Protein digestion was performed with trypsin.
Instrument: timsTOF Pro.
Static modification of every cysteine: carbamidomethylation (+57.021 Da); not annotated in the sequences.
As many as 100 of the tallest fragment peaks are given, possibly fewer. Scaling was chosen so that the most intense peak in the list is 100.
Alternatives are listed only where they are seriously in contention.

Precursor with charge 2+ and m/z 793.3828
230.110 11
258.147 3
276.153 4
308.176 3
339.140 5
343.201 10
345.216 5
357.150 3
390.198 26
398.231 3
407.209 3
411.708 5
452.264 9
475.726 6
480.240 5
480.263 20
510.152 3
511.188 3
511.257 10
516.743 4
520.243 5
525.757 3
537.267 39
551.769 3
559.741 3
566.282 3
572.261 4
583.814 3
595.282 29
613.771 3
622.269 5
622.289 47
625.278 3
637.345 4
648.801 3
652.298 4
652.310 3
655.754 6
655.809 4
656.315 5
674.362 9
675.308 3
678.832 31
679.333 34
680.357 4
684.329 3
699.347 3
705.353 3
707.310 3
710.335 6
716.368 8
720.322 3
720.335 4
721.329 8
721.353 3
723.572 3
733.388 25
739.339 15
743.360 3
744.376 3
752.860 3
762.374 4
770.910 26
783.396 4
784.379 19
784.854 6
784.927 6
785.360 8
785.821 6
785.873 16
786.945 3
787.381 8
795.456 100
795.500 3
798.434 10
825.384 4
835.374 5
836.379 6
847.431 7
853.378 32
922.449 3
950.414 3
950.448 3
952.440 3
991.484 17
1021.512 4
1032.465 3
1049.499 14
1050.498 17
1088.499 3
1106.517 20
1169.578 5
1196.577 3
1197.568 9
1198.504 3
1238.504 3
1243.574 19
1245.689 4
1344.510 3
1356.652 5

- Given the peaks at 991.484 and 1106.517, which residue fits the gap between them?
  Delta = 115.033; match: aspartate (D) (residue mass 115.027).

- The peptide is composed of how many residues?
  It has 14 residues.

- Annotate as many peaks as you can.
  [(230.110, "b2"), (258.147, "y2-H2O"), (276.153, "y2"), (343.201, "b3"), (390.198, "y3"), (452.264, "a4"), (475.726, "b9++"), (480.263, "b4"), (516.743, "b10-NH3++"), (520.243, "y4-NH3"), (537.267, "y4"), (595.282, "b5"), (613.771, "y11-NH3++"), (622.289, "y11++"), (652.310, "b6"), (655.809, "b12++"), (656.315, "b12++ iso1"), (678.832, "y12++"), (679.333, "y12++ iso1"), (716.368, "y6-NH3"), (720.335, "b13++"), (721.329, "b7-H2O"), (733.388, "y6"), (739.339, "b7"), (784.379, "prec-H2O++"), (825.384, "a8"), (835.374, "b8-H2O"), (836.379, "b8-H2O iso1"), (847.431, "y7"), (853.378, "b8"), (950.448, "b9"), (991.484, "y9"), (1021.512, "a10"), (1032.465, "b10-NH3"), (1049.499, "b10"), (1050.498, "b10 iso1"), (1088.499, "y10-H2O"), (1106.517, "y10"), (1196.577, "b11"), (1243.574, "y11"), (1356.652, "y12")]

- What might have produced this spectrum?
  TQIHDGSNPVFNEK [0.99]

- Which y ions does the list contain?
  y2, y3, y4, y6, y7, y9, y10, y11 and y12.

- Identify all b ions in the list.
  b2, b3, b4, b5, b6, b7, b8, b9, b10, b11, b12 and b13.

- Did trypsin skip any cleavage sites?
  Missed sites: 0.